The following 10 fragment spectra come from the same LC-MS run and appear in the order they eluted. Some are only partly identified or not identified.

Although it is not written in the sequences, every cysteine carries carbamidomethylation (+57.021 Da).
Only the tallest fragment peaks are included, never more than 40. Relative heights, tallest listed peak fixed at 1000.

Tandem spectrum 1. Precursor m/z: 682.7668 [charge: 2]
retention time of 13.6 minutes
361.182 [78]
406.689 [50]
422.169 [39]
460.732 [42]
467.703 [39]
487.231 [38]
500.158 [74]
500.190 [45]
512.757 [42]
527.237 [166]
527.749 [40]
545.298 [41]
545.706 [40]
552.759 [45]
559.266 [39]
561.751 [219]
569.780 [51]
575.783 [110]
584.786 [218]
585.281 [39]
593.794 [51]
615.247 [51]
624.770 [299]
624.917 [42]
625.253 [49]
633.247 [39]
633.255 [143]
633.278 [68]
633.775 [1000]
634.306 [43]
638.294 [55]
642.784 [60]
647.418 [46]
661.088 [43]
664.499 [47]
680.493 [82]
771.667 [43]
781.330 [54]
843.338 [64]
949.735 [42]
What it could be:
1. SGS[Phospho]PISS[Phospho]EERR | 0.45
2. SGS[Phospho]PIS[Phospho]SEERR | 0.40
3. anything else | 0.15
Same sequence; the site is what is uncertain.
Source protein: DNA-directed RNA polymerase II subunit GRINL1A (POLR2M, P0CAP2)
Species: Homo sapiens
Interpreted peaks, taking the likeliest candidate: [(843.338, "y6"), (422.169, "y6(2+)"), (527.237, "y8(2+) +PI"), (561.751, "y9-98(2+)"), (633.775, "p-98(2+)")]

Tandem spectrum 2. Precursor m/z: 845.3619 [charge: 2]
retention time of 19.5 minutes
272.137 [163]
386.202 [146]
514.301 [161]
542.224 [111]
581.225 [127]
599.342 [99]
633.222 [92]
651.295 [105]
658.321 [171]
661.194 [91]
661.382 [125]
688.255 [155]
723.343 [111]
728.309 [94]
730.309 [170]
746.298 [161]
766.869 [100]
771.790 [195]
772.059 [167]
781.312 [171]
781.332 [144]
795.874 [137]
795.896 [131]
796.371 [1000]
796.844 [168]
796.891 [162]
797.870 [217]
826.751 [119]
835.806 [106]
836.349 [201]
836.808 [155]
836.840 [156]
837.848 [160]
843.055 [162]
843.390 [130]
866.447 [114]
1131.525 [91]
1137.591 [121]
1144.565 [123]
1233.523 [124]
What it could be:
1. RDS[Phospho]DGVDGFEAEGKK | 0.60
2. anything else | 0.40
Interpreted peaks: [(272.137, "b2 +RD"), (514.301, "y5-18"), (796.371, "p-98(2+)"), (836.349, "p-18(2+)"), (836.840, "p-17(2+)"), (386.202, "internal-AEGK")]

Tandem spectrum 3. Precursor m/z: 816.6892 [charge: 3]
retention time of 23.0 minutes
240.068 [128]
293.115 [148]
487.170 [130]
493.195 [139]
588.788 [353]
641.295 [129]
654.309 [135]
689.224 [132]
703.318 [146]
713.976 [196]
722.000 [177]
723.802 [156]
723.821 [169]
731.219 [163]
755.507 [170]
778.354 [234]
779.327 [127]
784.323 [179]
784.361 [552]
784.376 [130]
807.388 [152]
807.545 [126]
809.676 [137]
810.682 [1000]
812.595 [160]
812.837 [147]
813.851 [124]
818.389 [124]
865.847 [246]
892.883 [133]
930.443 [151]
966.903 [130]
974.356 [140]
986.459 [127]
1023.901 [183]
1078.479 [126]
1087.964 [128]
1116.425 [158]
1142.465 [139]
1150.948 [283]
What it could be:
1. EYAENIGDGRS[Phospho]PEFRENEQK | 0.60
2. anything else | 0.40
Interpreted peaks: [(588.788, "y9(2+)"), (1078.479, "y18(2+)"), (293.115, "b2 +EY"), (493.195, "b4 +AE"), (892.883, "b15-17(2+)"), (1142.465, "b19-18(2+)"), (810.682, "p-18(3+)")]

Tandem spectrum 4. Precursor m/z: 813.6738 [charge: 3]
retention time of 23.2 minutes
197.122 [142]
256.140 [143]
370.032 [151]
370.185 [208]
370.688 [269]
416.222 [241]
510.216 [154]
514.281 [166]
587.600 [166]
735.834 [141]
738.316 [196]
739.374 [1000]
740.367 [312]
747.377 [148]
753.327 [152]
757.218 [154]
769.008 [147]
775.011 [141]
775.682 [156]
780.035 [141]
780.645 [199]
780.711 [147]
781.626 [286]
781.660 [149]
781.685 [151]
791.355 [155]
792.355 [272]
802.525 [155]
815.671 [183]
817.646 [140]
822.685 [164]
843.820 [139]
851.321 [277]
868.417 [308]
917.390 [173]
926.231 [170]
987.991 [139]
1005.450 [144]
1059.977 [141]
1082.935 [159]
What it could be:
1. EEGPPPPS[Phospho]PDGASSDAEPEPPSGR | 0.20
2. EEGPPPPSPDGASS[Phospho]DAEPEPPSGR | 0.20
3. EEGPPPPSPDGAS[Phospho]SDAEPEPPSGR | 0.15
4. anything else | 0.45
Same sequence; the site is what is uncertain.
Interpreted peaks, taking the likeliest candidate: [(416.222, "y4"), (739.374, "y7 +PEP"), (370.185, "y7(2+)"), (868.417, "y8 +E"), (510.216, "b5")]

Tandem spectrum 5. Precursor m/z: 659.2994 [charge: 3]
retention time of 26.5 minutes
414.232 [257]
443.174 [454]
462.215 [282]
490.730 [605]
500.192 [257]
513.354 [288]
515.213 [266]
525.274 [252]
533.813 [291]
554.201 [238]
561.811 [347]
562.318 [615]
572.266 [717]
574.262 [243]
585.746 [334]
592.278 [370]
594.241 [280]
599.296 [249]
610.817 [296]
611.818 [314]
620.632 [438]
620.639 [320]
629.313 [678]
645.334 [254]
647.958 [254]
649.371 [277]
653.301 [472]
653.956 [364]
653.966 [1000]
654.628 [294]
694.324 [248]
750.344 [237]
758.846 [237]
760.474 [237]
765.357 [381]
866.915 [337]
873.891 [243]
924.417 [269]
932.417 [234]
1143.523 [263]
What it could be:
1. QTETEMLYGSAPRT[Phospho]PSK | 0.50
2. QTETEMLYGSAPRTPS[Phospho]K | 0.40
Same sequence; the site is what is uncertain.
Source protein: Protein regulator of cytokinesis 1 (PRC1, O43663)
Species: Homo sapiens
Interpreted peaks, taking the likeliest candidate: [(765.357, "y6"), (462.215, "y8(2+) +SA"), (490.730, "y9(2+) +G"), (1143.523, "y10 +Y"), (572.266, "y10(2+)"), (694.324, "y12(2+) +ML"), (758.846, "y13(2+) +E"), (873.891, "y15(2+) +ET"), (924.417, "y16(2+) +T"), (414.232, "y4-98"), (645.334, "y12-98(2+)"), (750.344, "y13-17(2+)"), (443.174, "b4-17"), (653.301, "p-18(3+)")]

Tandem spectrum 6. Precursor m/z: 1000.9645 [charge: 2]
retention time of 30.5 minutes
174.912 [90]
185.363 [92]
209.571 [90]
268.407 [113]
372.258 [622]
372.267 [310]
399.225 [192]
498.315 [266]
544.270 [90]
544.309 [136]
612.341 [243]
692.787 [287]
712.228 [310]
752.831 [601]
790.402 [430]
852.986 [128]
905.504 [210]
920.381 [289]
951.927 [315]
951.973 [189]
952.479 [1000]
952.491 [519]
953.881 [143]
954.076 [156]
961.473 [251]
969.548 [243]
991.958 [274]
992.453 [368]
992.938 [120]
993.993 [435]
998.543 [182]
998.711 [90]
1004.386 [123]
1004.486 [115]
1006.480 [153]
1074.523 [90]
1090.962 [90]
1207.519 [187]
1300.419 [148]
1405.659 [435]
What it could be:
1. VVEAVNSDS[Phospho]DSEFGIPKK | 0.45
2. VVEAVNS[Phospho]DSDSEFGIPKK | 0.40
3. anything else | 0.15
Same sequence; the site is what is uncertain.
Source protein: DNA topoisomerase 2-beta (TOP2B, Q02880)
Species: Homo sapiens
Interpreted peaks, taking the likeliest candidate: [(372.258, "y3 +PKK"), (905.504, "y8"), (399.225, "b4"), (612.341, "b6 +VN"), (1405.659, "y13-98"), (951.973, "p-98(2+)"), (991.958, "p-18(2+)"), (992.453, "p-17(2+)")]

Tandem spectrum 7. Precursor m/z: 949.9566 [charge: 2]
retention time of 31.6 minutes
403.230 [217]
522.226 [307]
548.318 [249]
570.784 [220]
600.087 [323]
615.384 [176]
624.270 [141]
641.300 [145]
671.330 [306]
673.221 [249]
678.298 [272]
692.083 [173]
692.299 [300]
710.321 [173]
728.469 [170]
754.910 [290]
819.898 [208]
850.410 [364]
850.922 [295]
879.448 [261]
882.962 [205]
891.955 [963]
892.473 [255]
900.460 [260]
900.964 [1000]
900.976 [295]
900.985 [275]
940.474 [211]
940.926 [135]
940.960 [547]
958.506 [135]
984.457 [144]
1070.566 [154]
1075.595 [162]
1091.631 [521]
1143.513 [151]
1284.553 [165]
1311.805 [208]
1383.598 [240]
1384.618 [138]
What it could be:
1. [Gln->pyro-Glu]-QAQTQTS[Phospho]PEHLVLQQK | 0.85
2. anything else | 0.15
Elemental formula: C78H128N23O30P
Calculated mass: 1897.8935 Da
Precursor error: +2.7 ppm
Explained intensity: 42%
Source protein: Cip1-interacting zinc finger protein (CIZ1, Q9ULV3)
Species: Homo sapiens
Stretches of unproven order: Q1-T6, P8-H10, Q14-K16
Interpreted peaks: [(403.230, "y3 +QQK"), (615.384, "y5 +VL"), (728.469, "y6 +L"), (1091.631, "y9 +PEH"), (641.300, "b6"), (1383.598, "b12"), (692.299, "b12(2+)"), (671.330, "y11-18(2+)"), (850.410, "y14-17(2+)"), (522.226, "b5-18"), (624.270, "b6-17"), (710.321, "b7-98"), (900.964, "p-98(2+)"), (940.960, "p-18(2+)")]

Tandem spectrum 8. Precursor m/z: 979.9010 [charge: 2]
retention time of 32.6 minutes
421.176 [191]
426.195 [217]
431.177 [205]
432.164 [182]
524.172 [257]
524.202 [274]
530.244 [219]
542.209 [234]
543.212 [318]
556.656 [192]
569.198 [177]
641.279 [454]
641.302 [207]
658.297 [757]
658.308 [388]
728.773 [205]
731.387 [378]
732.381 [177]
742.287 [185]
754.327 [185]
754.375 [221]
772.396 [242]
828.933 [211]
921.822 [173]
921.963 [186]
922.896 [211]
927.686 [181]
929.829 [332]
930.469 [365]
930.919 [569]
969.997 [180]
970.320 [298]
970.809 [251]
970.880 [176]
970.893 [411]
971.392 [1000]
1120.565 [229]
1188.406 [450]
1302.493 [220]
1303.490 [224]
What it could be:
1. QEETAVLEEDS[Phospho]ADWEK | 0.60
2. anything else | 0.40
Interpreted peaks: [(1188.406, "y9"), (658.308, "b6"), (542.209, "b5-17"), (641.279, "b6-17"), (754.375, "b7-17"), (930.919, "p-98(2+)"), (970.893, "p-18(2+)"), (971.392, "p-17(2+)"), (431.177, "internal-EETA")]

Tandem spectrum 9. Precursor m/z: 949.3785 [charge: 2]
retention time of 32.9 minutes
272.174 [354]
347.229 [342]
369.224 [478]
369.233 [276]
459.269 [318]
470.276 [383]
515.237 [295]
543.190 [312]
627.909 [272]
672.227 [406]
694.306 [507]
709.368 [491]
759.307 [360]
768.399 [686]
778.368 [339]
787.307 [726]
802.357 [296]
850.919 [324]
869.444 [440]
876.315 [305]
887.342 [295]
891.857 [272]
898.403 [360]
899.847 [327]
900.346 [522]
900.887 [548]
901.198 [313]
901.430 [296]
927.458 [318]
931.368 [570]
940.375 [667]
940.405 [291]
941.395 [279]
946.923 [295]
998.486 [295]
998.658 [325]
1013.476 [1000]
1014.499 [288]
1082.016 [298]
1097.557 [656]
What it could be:
1. DESTDS[Phospho]GLSMSSYSVPR | 0.40
2. DEST[Phospho]DSGLSMSSYSVPR | 0.10
3. DES[Phospho]TDSGLSMSSYSVPR | 0.05
4. anything else | 0.45
Same sequence; the site is what is uncertain.
Interpreted peaks, taking the likeliest candidate: [(272.174, "y2 +PR"), (1013.476, "y9"), (891.857, "y16(2+)"), (778.368, "y7-17"), (787.307, "b8-98"), (940.375, "p-18(2+)")]

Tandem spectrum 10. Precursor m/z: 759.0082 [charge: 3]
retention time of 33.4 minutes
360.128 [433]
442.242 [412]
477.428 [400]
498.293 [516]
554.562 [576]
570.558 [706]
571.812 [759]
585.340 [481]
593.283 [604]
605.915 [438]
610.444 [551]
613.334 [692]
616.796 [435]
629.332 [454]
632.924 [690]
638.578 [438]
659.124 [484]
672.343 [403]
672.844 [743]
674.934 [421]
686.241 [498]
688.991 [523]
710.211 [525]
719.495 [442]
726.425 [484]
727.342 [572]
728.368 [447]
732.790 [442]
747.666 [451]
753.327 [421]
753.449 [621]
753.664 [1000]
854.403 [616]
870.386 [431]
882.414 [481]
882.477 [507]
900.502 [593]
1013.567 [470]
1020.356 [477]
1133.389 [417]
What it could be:
1. RASQGLLSSIENSES[Phospho]DSSEAK | 0.50
2. RASQGLLSSIENSESDS[Phospho]SEAK | 0.20
3. RASQGLLSSIENSESDSS[Phospho]EAK | 0.15
4. anything else | 0.15
Same sequence; the site is what is uncertain.
Source protein: Telomere-associated protein RIF1 (RIF1, Q5UIP0)
Species: Homo sapiens
Interpreted peaks, taking the likeliest candidate: [(1133.389, "y10"), (613.334, "b6"), (726.425, "b7 +L"), (900.502, "b9 +SS"), (1013.567, "b10 +I"), (571.812, "b11(2+) +E"), (672.343, "b13(2+) +NS"), (882.477, "b9-18"), (442.242, "b9-17(2+)"), (498.293, "b10-18(2+)"), (728.368, "b14-17(2+)"), (585.340, "a6"), (753.327, "p-17(3+)"), (753.664, "p-17(3+) M+1")]

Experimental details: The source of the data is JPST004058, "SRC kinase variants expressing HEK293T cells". Derived from Homo sapiens. Sample details: strain: HEK293T; material: cell lysate; extract: TiO2 phosphopeptide enrichment; genotype: GFP only (control). Digestion was done with trypsin.